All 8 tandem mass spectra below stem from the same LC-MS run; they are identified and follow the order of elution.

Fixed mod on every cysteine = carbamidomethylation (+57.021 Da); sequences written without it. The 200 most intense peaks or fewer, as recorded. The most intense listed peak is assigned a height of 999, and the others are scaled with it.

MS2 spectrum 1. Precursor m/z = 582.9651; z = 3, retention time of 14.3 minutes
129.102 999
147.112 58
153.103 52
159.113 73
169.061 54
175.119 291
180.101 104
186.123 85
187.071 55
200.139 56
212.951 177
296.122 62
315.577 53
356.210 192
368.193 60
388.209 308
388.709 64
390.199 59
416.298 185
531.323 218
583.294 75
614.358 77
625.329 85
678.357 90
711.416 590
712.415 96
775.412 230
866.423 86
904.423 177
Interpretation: EGAKSVAAGSNPM[Oxidation]DLKR
Assignment confidence: probable
Next best: none
Modified residues: oxidation on M13
Annotated peaks: 175.119 = y1; 416.298 = y3; 531.323 = y4; 678.357 = y5; 775.412 = y6; 388.209 = y6++; 187.071 = b2; 200.139 = y3-NH3++; 614.358 = y5-CH4SO; 711.416 = y6-CH4SO; 356.210 = y6-CH4SO++; 169.061 = b2-H2O; 368.193 = b4-H2O; 625.329 = b7-H2O; 388.709 = y6++ isotope; 712.415 = y6-CH4SO isotope

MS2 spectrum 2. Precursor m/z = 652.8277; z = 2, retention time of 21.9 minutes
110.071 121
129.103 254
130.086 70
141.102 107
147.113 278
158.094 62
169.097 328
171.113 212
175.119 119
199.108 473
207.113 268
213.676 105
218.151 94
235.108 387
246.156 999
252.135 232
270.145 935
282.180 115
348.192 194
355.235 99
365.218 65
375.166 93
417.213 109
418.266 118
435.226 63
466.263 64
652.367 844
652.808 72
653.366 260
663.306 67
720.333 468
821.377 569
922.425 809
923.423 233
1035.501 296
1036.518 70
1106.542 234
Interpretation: TPALTTGGGTSDAR
Assignment confidence: secure
Next best: none
Modified residues: none
Annotated peaks: 175.119 = y1; 246.156 = y2; 663.306 = y7; 720.333 = y8; 821.377 = y9; 922.425 = y10; 1035.501 = y11; 1106.542 = y12; 199.108 = b2; 270.145 = b3; 158.094 = y1-NH3; 252.135 = b3-H2O; 365.218 = b4-H2O; 466.263 = b5-H2O; 171.113 = a2; 141.102 = int PA-CO; 169.097 = int PA; 282.180 = int PAL; 923.423 = y10 isotope

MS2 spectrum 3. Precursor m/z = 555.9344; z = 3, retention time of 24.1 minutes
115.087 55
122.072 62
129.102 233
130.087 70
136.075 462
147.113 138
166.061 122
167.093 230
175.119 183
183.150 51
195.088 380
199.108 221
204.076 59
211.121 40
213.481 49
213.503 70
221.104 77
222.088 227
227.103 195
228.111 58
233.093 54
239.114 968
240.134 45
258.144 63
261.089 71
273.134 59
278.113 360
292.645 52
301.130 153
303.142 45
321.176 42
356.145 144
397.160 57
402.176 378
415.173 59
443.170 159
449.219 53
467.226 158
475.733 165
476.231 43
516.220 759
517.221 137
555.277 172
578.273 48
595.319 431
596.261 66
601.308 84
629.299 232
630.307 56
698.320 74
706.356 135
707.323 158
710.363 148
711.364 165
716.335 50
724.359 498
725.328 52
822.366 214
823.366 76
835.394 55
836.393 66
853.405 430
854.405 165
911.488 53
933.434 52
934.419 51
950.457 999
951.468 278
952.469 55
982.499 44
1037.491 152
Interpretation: THYNLSPEEYREK
Assignment confidence: secure
Next best: none
Modified residues: none
Annotated peaks: 147.113 = y1; 595.319 = y4; 724.359 = y5; 853.405 = y6; 950.457 = y7; 475.733 = y7++; 1037.491 = y8; 239.114 = b2; 402.176 = b3; 516.220 = b4; 629.299 = b5; 716.335 = b6; 129.102 = y1-H2O; 130.087 = y1-NH3; 258.144 = y2-H2O; 706.356 = y5-H2O; 835.394 = y6-H2O; 933.434 = y7-NH3; 221.104 = b2-H2O; 698.320 = b6-H2O; 211.121 = a2; 601.308 = a5; 199.108 = int PE-CO; 227.103 = int PE; 273.134 = int HY-CO; 278.113 = int YN; 301.130 = int HY; 356.145 = int PEE; 415.173 = int HYN; 136.075 = immonium Y; 476.231 = y7++ isotope; 517.221 = b4 isotope; 630.307 = b5 isotope; 854.405 = y6 isotope; 951.468 = y7 isotope; 952.469 = y7 2nd isotope

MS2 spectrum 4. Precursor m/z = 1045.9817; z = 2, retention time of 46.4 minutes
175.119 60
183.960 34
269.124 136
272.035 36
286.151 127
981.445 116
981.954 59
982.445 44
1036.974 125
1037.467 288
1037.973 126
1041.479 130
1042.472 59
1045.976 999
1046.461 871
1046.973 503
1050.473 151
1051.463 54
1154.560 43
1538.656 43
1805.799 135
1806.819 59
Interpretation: ERPVAVCNDISCWSQNR
Assignment confidence: probable
Next best: none
Modified residues: only the fixed ones
Annotated peaks: 175.119 = y1; 1050.473 = y8; 1538.656 = y12; 1805.799 = y15; 981.445 = y16++; 286.151 = b2; 1041.479 = b9; 1154.560 = b10; 269.124 = b2-NH3; 1036.974 = precursor-H2O++; 1037.467 = precursor-NH3++; 1045.976 = precursor++; 981.954 = y16++ isotope; 1037.973 = precursor-NH3++ isotope

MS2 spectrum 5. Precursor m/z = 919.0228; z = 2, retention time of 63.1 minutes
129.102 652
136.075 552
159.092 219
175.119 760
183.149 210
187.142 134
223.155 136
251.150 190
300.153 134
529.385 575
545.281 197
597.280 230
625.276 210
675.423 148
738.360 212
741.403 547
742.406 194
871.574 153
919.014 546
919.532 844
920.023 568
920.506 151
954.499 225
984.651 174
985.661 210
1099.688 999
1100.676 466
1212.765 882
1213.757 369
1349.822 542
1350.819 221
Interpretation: GMGELHLDIKVDILKR
Assignment confidence: probable
Next best: none
Modified residues: none
Annotated peaks: 175.119 = y1; 529.385 = y4; 871.574 = y7; 984.651 = y8; 1099.688 = y9; 1212.765 = y10; 1349.822 = y11; 675.423 = y11++; 625.276 = b6; 738.360 = b7; 597.280 = a6; 223.155 = int LH-CO; 251.150 = int LH; 300.153 = int GEL; 985.661 = y8 isotope; 1350.819 = y11 isotope

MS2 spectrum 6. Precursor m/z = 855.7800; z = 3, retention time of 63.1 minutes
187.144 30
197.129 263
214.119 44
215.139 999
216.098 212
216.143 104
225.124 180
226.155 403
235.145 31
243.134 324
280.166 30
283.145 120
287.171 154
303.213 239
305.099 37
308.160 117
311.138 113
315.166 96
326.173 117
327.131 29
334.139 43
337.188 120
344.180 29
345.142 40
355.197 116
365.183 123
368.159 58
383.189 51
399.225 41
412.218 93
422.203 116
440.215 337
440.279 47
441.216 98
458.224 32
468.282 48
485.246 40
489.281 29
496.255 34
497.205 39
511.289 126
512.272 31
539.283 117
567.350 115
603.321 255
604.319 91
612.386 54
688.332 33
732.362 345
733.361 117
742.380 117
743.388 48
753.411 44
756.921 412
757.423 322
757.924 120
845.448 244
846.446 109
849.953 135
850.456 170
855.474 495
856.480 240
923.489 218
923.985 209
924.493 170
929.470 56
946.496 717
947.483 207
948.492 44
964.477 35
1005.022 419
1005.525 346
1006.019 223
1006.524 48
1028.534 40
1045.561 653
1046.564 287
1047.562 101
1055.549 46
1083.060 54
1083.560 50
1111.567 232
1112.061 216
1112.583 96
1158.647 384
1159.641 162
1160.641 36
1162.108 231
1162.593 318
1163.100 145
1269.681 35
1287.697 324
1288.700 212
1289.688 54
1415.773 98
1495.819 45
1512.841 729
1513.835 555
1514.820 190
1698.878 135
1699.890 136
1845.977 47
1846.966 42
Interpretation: ELTGGVYFGEPKEIVTLENGEKR
Assignment confidence: secure
Next best: none
Modified residues: none
Annotated peaks: 303.213 = y2; 489.281 = y4; 603.321 = y5; 732.362 = y6; 845.448 = y7; 946.496 = y8; 1045.561 = y9; 1158.647 = y10; 1287.697 = y11; 1415.773 = y12; 1512.841 = y13; 756.921 = y13++; 1698.878 = y15; 849.953 = y15++; 1845.977 = y16; 923.489 = y16++; 1005.022 = y17++; 1083.060 = y19++; 1111.567 = y20++; 1162.108 = y21++; 243.134 = b2; 344.180 = b3; 458.224 = b5; 929.470 = y8-NH3; 1028.534 = y9-NH3; 1269.681 = y11-H2O; 1495.819 = y13-NH3; 225.124 = b2-H2O; 326.173 = b3-H2O; 383.189 = b4-H2O; 440.215 = b5-H2O; 539.283 = b6-H2O; 215.139 = a2; 214.119 = int GGV; 216.098 = int TGG; 226.155 = int PK; 283.145 = int YF-CO; 311.138 = int YF; 315.166 = int GEK; 334.139 = int FGE; 337.188 = int EPK-H2O; 355.197 = int EPK; 368.159 = int YFG; 412.218 = int GEPK; 468.282 = int PKEI; 497.205 = int YFGE; 567.350 = int PKEIV; 216.143 = a2 isotope; 441.216 = b5-H2O isotope; 604.319 = y5 isotope; 733.361 = y6 isotope; 757.423 = y13++ isotope; 757.924 = y13++ 2nd isotope; 846.446 = y7 isotope; 850.456 = y15++ isotope; 923.985 = y16++ isotope; 924.493 = y16++ 2nd isotope; 1005.525 = y17++ isotope; 1006.019 = y17++ 2nd isotope; 1006.524 = y17++ 3rd isotope; 1046.564 = y9 isotope; 1047.562 = y9 2nd isotope; 1083.560 = y19++ isotope; 1112.061 = y20++ isotope; 1159.641 = y10 isotope; 1160.641 = y10 2nd isotope; 1288.700 = y11 isotope; 1513.835 = y13 isotope; 1699.890 = y15 isotope; 1846.966 = y16 isotope

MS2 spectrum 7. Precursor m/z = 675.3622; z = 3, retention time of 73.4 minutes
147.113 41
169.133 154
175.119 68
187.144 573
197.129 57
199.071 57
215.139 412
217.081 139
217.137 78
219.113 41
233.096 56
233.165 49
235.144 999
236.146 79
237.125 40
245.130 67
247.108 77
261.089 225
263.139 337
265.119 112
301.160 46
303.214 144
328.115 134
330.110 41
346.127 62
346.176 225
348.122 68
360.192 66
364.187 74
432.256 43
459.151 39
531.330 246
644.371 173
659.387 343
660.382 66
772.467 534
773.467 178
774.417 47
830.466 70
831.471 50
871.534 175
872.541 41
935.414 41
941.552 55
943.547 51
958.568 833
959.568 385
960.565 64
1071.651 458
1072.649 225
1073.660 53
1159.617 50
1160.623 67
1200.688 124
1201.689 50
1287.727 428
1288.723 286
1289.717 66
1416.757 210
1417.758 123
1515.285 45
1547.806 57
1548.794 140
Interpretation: VYTLMESEISVLQVERK
Assignment confidence: secure
Next best: none
Modified residues: none
Annotated peaks: 147.113 = y1; 303.214 = y2; 432.256 = y3; 531.330 = y4; 659.387 = y5; 772.467 = y6; 871.534 = y7; 958.568 = y8; 1071.651 = y9; 1200.688 = y10; 1287.727 = y11; 644.371 = y11++; 1416.757 = y12; 1547.806 = y13; 263.139 = b2; 364.187 = b3; 245.130 = b2-H2O; 346.176 = b3-H2O; 935.414 = b8-H2O; 235.144 = a2; 187.144 = int TL-CO; 197.129 = int TL-H2O; 199.071 = int ES-H2O; 215.139 = int TL; 217.081 = int ES; 233.096 = int ME-CO; 237.125 = int YT-CO; 247.108 = int YT-H2O; 261.089 = int ME; 265.119 = int YT; 328.115 = int ESE-H2O; 330.110 = int MES-H2O; 346.127 = int ESE; 348.122 = int MES; 236.146 = a2 isotope; 773.467 = y6 isotope; 872.541 = y7 isotope; 959.568 = y8 isotope; 960.565 = y8 2nd isotope; 1072.649 = y9 isotope; 1073.660 = y9 2nd isotope; 1201.689 = y10 isotope; 1288.723 = y11 isotope; 1289.717 = y11 2nd isotope; 1417.758 = y12 isotope

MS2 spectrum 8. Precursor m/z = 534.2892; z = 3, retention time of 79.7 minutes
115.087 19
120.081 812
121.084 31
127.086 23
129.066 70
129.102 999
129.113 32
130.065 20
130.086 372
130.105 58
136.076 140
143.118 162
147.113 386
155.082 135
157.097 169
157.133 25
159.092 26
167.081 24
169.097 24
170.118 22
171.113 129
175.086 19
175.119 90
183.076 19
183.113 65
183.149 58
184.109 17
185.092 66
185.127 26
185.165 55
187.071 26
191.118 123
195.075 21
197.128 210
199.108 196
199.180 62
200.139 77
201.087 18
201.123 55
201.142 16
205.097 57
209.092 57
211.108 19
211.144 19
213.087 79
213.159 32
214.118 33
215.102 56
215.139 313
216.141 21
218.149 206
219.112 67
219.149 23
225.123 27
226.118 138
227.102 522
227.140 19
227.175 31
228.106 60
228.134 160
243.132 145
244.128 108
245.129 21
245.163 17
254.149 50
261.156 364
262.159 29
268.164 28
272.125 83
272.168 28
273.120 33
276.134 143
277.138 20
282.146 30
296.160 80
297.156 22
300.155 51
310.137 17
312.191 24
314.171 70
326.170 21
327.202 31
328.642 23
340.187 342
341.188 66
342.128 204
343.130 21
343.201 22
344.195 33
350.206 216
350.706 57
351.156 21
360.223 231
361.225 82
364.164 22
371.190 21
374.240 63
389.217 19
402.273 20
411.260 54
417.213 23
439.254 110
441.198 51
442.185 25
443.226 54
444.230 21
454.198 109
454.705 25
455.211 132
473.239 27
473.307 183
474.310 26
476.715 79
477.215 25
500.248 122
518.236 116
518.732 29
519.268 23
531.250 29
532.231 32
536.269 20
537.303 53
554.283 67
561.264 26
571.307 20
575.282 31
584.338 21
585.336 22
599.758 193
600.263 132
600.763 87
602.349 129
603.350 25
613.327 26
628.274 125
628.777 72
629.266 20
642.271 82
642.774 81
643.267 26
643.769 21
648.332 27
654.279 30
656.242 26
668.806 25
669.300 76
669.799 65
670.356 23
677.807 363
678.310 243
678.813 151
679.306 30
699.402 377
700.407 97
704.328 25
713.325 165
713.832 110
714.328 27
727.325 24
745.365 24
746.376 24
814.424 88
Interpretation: ELAFGLGVDPEIVNK
Assignment confidence: secure
Next best: none
Modified residues: none
Annotated peaks: 147.113 = y1; 261.156 = y2; 360.223 = y3; 473.307 = y4; 602.349 = y5; 699.402 = y6; 350.206 = y6++; 814.424 = y7; 243.132 = b2; 314.171 = b3; 129.102 = y1-H2O; 130.086 = y1-NH3; 244.128 = y2-NH3; 584.338 = y5-H2O; 225.123 = b2-H2O; 296.160 = b3-H2O; 443.226 = b4-H2O; 500.248 = b5-H2O; 670.356 = b7-H2O; 215.139 = a2; 228.134 = int GLG; 272.125 = int GVD; 276.134 = int AFG; 327.202 = int IVN; 340.187 = int PEI; 342.128 = int DPE; 389.217 = int LAFG; 439.254 = int PEIV; 441.198 = int VDPE; 455.211 = int DPEI; 120.081 = immonium F; 121.084 = immonium F isotope; 216.141 = a2 isotope; 245.129 = y2-NH3 isotope; 262.159 = y2 isotope; 277.138 = int AFG isotope; 341.188 = int PEI isotope; 343.130 = int DPE isotope; 350.706 = y6++ isotope; 361.225 = y3 isotope; 444.230 = b4-H2O isotope; 474.310 = y4 isotope; 603.350 = y5 isotope; 700.407 = y6 isotope

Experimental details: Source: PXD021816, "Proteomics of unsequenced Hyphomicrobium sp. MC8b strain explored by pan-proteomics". The origin of the sample is Hyphomicrobium sp. MC8b. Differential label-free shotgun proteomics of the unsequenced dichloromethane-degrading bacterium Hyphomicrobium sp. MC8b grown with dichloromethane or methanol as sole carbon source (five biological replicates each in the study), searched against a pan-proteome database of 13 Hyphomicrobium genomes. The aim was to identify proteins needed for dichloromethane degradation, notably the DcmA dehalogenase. Sample conditions: strain: MC8b; material: cells; medium: mineral minimal medium; time: exponential phase; genome: PRJEB40967. Enzyme used for proteolysis: trypsin. These spectra were measured on Q Exactive HF.